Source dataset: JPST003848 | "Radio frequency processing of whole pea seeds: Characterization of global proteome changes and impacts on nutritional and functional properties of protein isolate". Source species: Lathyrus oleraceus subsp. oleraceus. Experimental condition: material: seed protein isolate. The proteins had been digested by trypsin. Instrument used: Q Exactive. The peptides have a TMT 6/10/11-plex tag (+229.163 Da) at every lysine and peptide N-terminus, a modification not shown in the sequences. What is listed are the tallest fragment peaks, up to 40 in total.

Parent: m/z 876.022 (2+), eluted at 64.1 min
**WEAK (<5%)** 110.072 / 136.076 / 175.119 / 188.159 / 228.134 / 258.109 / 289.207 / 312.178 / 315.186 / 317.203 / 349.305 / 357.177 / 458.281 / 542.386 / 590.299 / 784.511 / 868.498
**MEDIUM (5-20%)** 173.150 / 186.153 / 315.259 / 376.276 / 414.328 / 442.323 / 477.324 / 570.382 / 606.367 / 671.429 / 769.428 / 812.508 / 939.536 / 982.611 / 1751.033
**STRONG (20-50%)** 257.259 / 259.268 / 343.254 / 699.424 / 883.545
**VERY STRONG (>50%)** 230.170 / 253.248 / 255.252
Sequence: LVQEIAVYETK (99%)
Modified residues: only the fixed ones | Molecular formula: C75[13C]8H137N15[15N]2O23 | Theoretical neutral mass: 1750.0282 Da | Bond coverage: 10 of 10 | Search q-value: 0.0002 | Measured neutral mass: 1750.029 Da
Peak labels: 376.276 (y1) | 477.324 (y2) | 606.367 (y3) | 769.428 (y4) | 868.498 (y5) | 939.536 (y6) | 343.254 (b1) | 442.323 (b2) | 570.382 (b3) | 699.424 (b4) | 812.508 (b5) | 883.545 (b6) | 982.611 (b7) | 315.259 (a1) | 414.328 (a2) | 542.386 (a3) | 671.429 (a4) | 784.511 (a5) | 1751.033 (precursor) | 357.177 (VQE internal) | 136.076 (immonium Y) | 230.170 (whole tag)